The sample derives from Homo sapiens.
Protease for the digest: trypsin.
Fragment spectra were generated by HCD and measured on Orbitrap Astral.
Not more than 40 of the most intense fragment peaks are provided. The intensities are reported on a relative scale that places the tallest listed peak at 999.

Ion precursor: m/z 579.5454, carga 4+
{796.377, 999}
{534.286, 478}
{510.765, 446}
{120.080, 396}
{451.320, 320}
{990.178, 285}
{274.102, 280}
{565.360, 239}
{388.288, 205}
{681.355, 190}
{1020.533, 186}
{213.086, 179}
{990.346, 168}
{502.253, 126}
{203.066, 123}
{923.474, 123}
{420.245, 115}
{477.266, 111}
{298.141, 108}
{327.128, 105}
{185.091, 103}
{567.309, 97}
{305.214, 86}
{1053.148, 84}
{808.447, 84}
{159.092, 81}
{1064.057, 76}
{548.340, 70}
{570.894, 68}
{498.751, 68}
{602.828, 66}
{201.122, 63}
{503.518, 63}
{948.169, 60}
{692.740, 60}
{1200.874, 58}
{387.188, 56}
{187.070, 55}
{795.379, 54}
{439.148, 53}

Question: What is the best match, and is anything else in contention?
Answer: {"(tmtpro)-DGGFDLSDALPDNENK(tmtpro)": "high"}

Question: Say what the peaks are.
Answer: y1 = 451.320 | y2 = 565.360 | y4 = 808.447 | y5 = 923.474 | y6 = 1020.533 | y6^2 = 510.765 | y7^2 = 567.309 | y8^2 = 602.828 | b1 = 420.245 | b2 = 477.266 | b3 = 534.286 | b4 = 681.355 | b5 = 796.377 | y2-17 = 548.340 | y6-17^2 = 502.253 | int. PD-28 = 185.091 | int. DA = 187.070 | int. LS = 201.122 | int. SD = 203.066 | int. PD = 213.086 | int. SDA = 274.102 | int. PDN = 327.128 | int. LSDA = 387.188 | imm(F) = 120.080 | tag ion = 305.214

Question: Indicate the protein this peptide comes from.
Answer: CD99 antigen (CD99, P14209), residues 23 to 38.

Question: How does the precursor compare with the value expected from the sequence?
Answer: Referenced to the computed m/z of 579.5466, the error is -2.1 ppm.